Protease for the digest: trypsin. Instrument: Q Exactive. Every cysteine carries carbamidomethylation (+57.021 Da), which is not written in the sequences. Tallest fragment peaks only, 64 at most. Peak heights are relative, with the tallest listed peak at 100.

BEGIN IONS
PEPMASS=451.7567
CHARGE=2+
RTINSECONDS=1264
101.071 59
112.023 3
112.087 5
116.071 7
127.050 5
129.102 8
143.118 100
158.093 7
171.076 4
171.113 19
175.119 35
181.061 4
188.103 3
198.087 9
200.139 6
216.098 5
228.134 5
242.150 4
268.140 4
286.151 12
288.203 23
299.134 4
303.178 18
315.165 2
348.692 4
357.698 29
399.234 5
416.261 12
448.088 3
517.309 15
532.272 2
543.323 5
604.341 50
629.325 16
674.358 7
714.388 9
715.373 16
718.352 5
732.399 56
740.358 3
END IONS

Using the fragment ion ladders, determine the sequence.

Since the precursor at m/z 451.7567 has charge 2+, its neutral mass is 901.499 Da.

From the C-terminus, the y series, with water plus one proton (19.018) as its origin:
y1 175.119: +156.101 = R
y2 303.178: +128.059 = Q
y3 416.261: +113.083 = L/I
y4 517.309: +101.048 = T
y5 604.341: +87.032 = S
y6 732.399: +128.058 = Q
From the final y ion to the full peptide (MH+): 170.11 = possibly A + V, or G + L/I

So far the sequence reads <gap 170.11>QSTLQR, with masses in place of the unread parts. Mass does not tell L from I, so L stands for either.

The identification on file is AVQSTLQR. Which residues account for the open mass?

170.11: AV, 170.106 by calculation
Total: 901.498 Da calculated, 901.499 Da from the precursor.

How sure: 99%
Fragment matches: 175.119 (y(1)), 303.178 (y(2)), 416.261 (y(3)), 517.309 (y(4)), 604.341 (y(5)), 732.399 (y(6)), 171.113 (b(2)), 158.093 (y(1)-NH3), 286.151 (y(2)-NH3), 399.234 (y(3)-NH3), 714.388 (y(6)-H2O), 715.373 (y(6)-NH3), 357.698 (y(6)-H2O^2), 143.118 (a(2)), 188.103 (int QS-CO), 198.087 (int QS-H2O), 200.139 (int VQ-CO), 216.098 (int QS), 228.134 (int VQ), 242.150 (int LQ), 315.165 (int VQS), 101.071 (imm(Q)), 112.087 (imm(R-NH3))